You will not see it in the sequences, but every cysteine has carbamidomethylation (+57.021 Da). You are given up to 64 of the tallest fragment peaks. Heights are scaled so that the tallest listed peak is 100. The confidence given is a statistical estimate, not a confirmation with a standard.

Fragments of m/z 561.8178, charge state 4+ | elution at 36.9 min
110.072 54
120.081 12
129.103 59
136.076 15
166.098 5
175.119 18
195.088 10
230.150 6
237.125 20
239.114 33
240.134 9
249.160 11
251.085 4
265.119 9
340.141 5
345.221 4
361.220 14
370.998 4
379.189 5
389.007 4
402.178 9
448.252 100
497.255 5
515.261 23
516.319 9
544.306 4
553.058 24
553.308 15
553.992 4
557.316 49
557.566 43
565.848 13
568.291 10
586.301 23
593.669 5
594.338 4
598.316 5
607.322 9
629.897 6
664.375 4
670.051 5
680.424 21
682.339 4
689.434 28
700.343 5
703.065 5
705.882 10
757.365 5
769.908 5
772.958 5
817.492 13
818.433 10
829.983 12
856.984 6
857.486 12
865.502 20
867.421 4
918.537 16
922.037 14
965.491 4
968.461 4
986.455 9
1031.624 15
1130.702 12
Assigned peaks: 110.072 [immonium H], 136.076 [immonium Y], 175.119 [y1+], 230.150 [int(TK)], 237.125 [int(TY-CO)], 239.114 [b2+], 265.119 [int(TY)], 345.221 [y6++], 361.220 [y3+], 379.189 [b7++], 402.178 [b3+], 448.252 [y4+], 497.255 [b4-H2O+], 515.261 [b4+], 516.319 [y9++], 544.306 [y5-NH3+], 557.316 [precursor-H2O++++], 557.566 [precursor-NH3++++], 565.848 [y10++], 568.291 [b5-H2O+], 586.301 [b5+], 598.316 [b11-H2O++], 607.322 [b11++], 629.897 [y11++], 680.424 [y12++], 682.339 [b6-H2O+], 689.434 [y6+], 700.343 [b6+], 703.065 [y19+++], 705.882 [b13-NH3++], 757.365 [b7+], 769.908 [b14-NH3++], 772.958 [y14++], 817.492 [y7+], 829.983 [y15++], 856.984 [y16-NH3++], 865.502 [y16++], 867.421 [b8-H2O+], 918.537 [y8+], 922.037 [y17++], 968.461 [b9-H2O+], 1031.624 [y9+], 1130.702 [y10+]
Suggested sequence: HTYLANGQTKVLTQKLSSVR
Certainty: very high
Formula: C98H166N30O30; Cleavages seen: 17 of 19; Source protein: Thioredoxin-interacting protein (TXNIP, Q9H3M7); Residues: 219-238; Taxon: Homo sapiens; Precursor neutral mass: 2243.242 Da; Order not shown by the fragments: K15-L16, S18-V19

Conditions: Organism(s): Homo sapiens. The proteins underwent trypsin digestion. For these spectra the fragmentation method was HCD.